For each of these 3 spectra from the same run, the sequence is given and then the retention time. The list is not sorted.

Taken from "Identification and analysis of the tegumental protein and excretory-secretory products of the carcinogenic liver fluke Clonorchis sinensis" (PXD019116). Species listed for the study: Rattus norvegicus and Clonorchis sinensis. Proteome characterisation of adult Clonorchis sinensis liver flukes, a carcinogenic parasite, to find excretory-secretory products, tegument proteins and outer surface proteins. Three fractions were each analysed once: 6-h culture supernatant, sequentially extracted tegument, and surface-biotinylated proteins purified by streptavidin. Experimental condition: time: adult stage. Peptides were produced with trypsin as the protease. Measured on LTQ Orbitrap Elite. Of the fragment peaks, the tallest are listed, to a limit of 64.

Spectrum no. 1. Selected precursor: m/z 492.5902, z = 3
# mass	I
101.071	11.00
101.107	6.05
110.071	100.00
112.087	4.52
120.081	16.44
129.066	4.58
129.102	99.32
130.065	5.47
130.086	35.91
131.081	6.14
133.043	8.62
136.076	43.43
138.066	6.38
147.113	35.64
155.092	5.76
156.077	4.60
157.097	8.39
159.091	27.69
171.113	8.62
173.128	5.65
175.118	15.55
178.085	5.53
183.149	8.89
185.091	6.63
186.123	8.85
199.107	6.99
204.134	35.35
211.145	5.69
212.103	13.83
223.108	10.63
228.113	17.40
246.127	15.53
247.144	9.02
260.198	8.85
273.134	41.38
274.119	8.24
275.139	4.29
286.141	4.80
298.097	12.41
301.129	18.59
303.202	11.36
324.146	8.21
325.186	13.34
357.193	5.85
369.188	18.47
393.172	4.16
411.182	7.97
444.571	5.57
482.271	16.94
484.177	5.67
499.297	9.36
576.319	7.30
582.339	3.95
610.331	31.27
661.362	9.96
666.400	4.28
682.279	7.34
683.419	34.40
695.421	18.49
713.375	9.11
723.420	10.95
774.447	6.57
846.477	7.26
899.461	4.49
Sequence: KYSPTWHC[Carbamidomethyl]IVGK
Chance of being right: 0.99
Peak labels:
  101.107 a1
  110.071 immonium H
  129.102 y1-H2O
  130.086 y1-NH3
  133.043 immonium C(cam)
  136.076 immonium Y
  147.113 y1
  159.091 immonium W
  186.123 y2-H2O
  204.134 y2
  275.139 b2-NH3
  286.141 internal SPT
  303.202 y3
  357.193 y6 2+
  411.182 internal HC[Carbamidomethyl]I
  484.177 internal WHC[Carbamidomethyl]
  576.319 y5
  682.279 internal PTWHC[Carbamidomethyl]
  713.375 y6
  899.461 y7
Eluted at 11.1 min

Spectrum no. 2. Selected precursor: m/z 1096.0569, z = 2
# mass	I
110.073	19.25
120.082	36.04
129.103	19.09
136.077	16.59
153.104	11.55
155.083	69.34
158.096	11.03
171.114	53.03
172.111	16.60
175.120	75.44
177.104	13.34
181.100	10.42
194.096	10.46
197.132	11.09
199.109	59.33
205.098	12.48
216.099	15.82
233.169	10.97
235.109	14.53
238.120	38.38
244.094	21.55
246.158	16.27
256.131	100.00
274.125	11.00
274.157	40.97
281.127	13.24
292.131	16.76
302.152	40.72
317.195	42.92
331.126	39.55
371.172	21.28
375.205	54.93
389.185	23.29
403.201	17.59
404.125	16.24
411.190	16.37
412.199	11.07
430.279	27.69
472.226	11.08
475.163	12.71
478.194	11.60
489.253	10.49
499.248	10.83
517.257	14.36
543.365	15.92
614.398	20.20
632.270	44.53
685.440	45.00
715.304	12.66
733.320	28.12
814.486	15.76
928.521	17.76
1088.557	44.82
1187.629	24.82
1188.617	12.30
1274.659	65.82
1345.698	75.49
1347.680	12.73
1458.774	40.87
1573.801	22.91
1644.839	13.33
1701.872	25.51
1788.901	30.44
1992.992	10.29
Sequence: TPGFSGADIASVC[Carbamidomethyl]NEAALIAAR
Chance of being right: 0.99
Peak labels:
  120.082 immonium F
  155.083 internal PG
  158.096 y1-NH3
  171.114 a2
  175.120 y1
  177.104 internal GF-CO
  181.100 b2-H2O
  199.109 b2
  205.098 internal GF
  216.099 internal SGA
  235.109 internal FS
  238.120 b3-H2O
  244.094 internal NE
  246.158 y2
  256.131 b3
  292.131 internal GFS
  302.152 internal PGF
  317.195 y3
  331.126 internal SGAD
  375.205 a4
  389.185 internal PGFS
  403.201 b4
  404.125 internal C[Carbamidomethyl]NE
  430.279 y4
  472.226 b5-H2O
  475.163 internal C[Carbamidomethyl]NEA
  543.365 y5
  614.398 y6
  685.440 y7
  715.304 b8-H2O
  733.320 b8
  814.486 y8
  928.521 y9
  1088.557 y10
  1187.629 y11
  1274.659 y12
  1345.698 y13
  1458.774 y14
  1573.801 y15
  1644.839 y16
  1701.872 y17
  1788.901 y18
  1992.992 y20
Eluted at 39.3 min

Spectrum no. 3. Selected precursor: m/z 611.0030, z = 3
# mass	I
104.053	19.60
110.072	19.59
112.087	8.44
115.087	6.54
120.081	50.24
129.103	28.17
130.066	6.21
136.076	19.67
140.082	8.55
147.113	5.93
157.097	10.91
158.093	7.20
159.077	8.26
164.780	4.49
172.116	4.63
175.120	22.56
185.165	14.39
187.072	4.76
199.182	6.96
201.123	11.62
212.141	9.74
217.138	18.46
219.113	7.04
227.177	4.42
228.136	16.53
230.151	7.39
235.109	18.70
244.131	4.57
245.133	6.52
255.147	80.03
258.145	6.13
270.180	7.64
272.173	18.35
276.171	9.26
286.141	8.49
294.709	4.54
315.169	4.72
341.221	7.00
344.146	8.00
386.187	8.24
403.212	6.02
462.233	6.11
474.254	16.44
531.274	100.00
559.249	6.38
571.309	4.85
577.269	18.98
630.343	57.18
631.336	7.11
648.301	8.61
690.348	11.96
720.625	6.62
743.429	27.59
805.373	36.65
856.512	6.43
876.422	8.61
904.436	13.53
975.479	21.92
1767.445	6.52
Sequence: DAFKDIDVALLVGAMPR
Chance of being right: 0.99
Peak labels:
  104.053 immonium M
  112.087 immonium R-NH3
  120.081 immonium F
  129.103 internal VG-CO
  157.097 internal VG
  158.093 y1-NH3
  159.077 a2
  175.120 y1
  187.072 b2
  199.182 internal LL-CO
  219.113 internal AF
  227.177 internal LL
  228.136 internal VGA
  244.131 internal KD
  255.147 y2-NH3
  272.173 y2
  276.171 internal FK
  286.141 internal DVA
  341.221 internal LVGA
  344.146 internal DID
  386.187 y3-NH3
  403.212 y3
  462.233 b4
  474.254 y4
  531.274 y5
  559.249 b5-H2O
  577.269 b5
  630.343 y6
  690.348 b6
  743.429 y7
  805.373 b7
  856.512 y8
  904.436 b8
  975.479 b9
Eluted at 46.6 min